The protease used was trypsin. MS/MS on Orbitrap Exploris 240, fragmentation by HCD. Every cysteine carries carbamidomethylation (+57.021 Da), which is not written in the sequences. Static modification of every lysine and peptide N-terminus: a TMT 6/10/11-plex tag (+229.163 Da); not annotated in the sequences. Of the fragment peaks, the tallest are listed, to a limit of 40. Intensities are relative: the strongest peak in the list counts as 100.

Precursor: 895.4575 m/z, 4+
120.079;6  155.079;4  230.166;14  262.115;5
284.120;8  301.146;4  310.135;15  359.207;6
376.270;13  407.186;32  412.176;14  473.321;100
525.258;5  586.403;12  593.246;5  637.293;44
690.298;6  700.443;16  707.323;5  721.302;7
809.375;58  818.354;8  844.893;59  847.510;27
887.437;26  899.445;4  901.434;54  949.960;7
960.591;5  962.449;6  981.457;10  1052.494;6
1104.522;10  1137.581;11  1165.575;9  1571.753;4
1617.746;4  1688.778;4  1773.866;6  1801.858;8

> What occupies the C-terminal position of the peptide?
Lysine, i.e. K.

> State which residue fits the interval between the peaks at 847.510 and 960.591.
The interval measures 113.081 and matches leucine or isoleucine (L/I), residue mass 113.084.

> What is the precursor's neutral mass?
3577.801 Da [(m/z − 1.00728) × 4].

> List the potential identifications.
EYDPVEARQGQDAIPPPDPGEQIFNLPK - confident

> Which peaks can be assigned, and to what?
y2	473.321
b13^2	844.893
b12^2	809.375
b14^2	901.434
b3	637.293
internal-PPPD	407.186
y5	847.510
y4	700.443
internal-PPD	310.135
internal-PGEQ	412.176
intact tag	230.166
y1	376.270
y3	586.403
b18^2	1104.522
b14	1801.858
internal-PGE	284.120
b15^2	949.960
imm. F	120.079
b6	962.449
a14	1773.866
b1	359.207
internal-PGEQI	525.258
internal-PPDPGE	593.246
y6	960.591
internal-FN	262.115
b12	1617.746
internal-PG	155.079
b13	1688.778

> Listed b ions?
b1, b3, b6, b12, b13, b14, b15 and b18.

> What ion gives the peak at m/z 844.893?
The ion observed at m/z 844.893 is b13^2. It represents the first 13 residues (EYDPVEARQGQDA), charge 2+.

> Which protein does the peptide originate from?
Microtubule-associated protein RP/EB family member 2 (Mapre2, Q8R001), residues 165 to 192.